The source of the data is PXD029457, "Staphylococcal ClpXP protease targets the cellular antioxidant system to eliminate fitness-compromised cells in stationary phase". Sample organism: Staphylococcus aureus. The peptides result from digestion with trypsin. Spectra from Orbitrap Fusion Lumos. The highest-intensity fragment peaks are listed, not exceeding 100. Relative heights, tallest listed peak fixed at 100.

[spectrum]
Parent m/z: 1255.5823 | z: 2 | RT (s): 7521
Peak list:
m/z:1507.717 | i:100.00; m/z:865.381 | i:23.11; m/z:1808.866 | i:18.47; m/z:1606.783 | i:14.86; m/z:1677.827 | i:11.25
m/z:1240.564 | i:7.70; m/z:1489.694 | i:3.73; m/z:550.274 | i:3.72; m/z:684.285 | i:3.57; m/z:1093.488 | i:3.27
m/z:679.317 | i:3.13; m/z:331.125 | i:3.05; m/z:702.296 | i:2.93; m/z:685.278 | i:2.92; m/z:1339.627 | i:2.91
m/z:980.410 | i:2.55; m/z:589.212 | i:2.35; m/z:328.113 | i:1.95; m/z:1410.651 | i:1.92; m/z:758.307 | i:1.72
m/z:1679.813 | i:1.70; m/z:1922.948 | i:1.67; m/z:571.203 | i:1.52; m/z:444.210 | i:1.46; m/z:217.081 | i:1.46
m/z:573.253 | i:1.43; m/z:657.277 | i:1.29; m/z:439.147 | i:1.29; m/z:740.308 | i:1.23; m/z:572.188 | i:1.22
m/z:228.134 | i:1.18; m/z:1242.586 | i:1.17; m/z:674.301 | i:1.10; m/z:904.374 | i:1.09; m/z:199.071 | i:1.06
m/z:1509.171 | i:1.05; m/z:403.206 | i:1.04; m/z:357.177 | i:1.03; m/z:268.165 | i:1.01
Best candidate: EESENIMAVPAVFLN[Deamidated]GEEFGNGR (almost certain)
Mods: deamidation on N15 | Molecular formula: C108H164N28O39S | Calculated monoisotopic mass: 2509.1431 Da | Precursor error: +2.8 ppm | Share of listed intensity explained: 91% | Observed mass: 2509.150 Da
Marked peaks: 199.07 (int ES-H2O) | 217.08 (int ES) | 228.13 (int NI) | 268.17 (int AVP) | 328.11 (b3-H2O) | 331.13 (int SEN) | 357.18 (int ENI) | 403.21 (y4) | 444.21 (int SENI) | 550.27 (y5) | 571.20 (b5-H2O) | 572.19 (b5-NH3) | 589.21 (b5) | 674.30 (a6) | 679.32 (y6) | 684.29 (b6-H2O) | 702.30 (b6) | 865.38 (y8) | 904.37 (b8) | 980.41 (y9) | 1093.49 (y10) | 1240.56 (y11) | 1339.63 (y12) | 1507.72 (y14) | 1606.78 (y15) | 1677.83 (y16) | 1808.87 (y17)